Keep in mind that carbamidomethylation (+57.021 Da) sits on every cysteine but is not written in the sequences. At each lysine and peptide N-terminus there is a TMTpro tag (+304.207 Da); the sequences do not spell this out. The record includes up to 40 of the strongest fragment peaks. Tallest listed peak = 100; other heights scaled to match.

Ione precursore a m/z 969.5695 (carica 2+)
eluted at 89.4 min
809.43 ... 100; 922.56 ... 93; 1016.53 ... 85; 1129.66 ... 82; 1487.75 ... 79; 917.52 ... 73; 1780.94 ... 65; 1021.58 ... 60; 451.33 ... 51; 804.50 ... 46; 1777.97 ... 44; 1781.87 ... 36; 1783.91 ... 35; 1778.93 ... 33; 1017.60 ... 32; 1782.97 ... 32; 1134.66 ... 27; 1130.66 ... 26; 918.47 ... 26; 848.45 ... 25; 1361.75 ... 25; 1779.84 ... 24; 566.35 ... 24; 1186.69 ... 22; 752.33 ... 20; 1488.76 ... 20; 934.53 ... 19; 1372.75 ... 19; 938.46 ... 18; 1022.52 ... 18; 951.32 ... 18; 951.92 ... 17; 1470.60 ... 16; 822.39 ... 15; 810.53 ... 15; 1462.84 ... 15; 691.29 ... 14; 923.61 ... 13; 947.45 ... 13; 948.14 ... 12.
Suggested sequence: GNTGGLIVLGWDK
Assignment confidence: confident
Next best: nothing close
Modified residues: only the fixed ones
Molecular formula: C76[13C]14H146N18[15N]4O24
Calculated monoisotopic mass: 1937.1231 Da
Mass error: +0.7 ppm
Matched intensity: 70%
Cleavages seen: 10 of 12
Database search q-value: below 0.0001
Protein's organism: Streptomyces formicae
Interpreted peaks:
809.43 ... 100 y4; 922.56 ... 93 y5; 1016.53 ... 85 b8; 1129.66 ... 82 b9; 1487.75 ... 79 b12; 917.52 ... 73 b7; 1780.94 ... 65 ?; 1021.58 ... 60 y6; 451.33 ... 51 y1; 804.50 ... 46 b6; 1777.97 ... 44 ?; 1781.87 ... 36 ?; 1783.91 ... 35 ?; 1778.93 ... 33 ?; 1017.60 ... 32 b8 isotope; 1782.97 ... 32 ?; 1134.66 ... 27 y7; 1130.66 ... 26 b9 isotope; 918.47 ... 26 b7 isotope; 848.45 ... 25 ?; 1361.75 ... 25 y10; 1779.84 ... 24 ?; 566.35 ... 24 y2; 1186.69 ... 22 b10; 752.33 ... 20 y3; 1488.76 ... 20 b12 isotope; 934.53 ... 19 ?; 1372.75 ... 19 b11; 938.46 ... 18 ?; 1022.52 ... 18 y6 isotope; 951.32 ... 18 ?; 951.92 ... 17 ?; 1470.60 ... 16 ?; 822.39 ... 15 ?; 810.53 ... 15 y4 isotope; 1462.84 ... 15 y11; 691.29 ... 14 b5; 923.61 ... 13 y5 isotope; 947.45 ... 13 ?; 948.14 ... 12 ?.

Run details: Organism of origin: Streptomyces formicae. Conditions of this sample: material: whole-cell biomass; medium: SFM agar; time: 5 days growth. The protease here was trypsin. The spectra come from Orbitrap Eclipse, and fragmentation was by CID. MS2 resolution: low (0.5 m/z tolerance).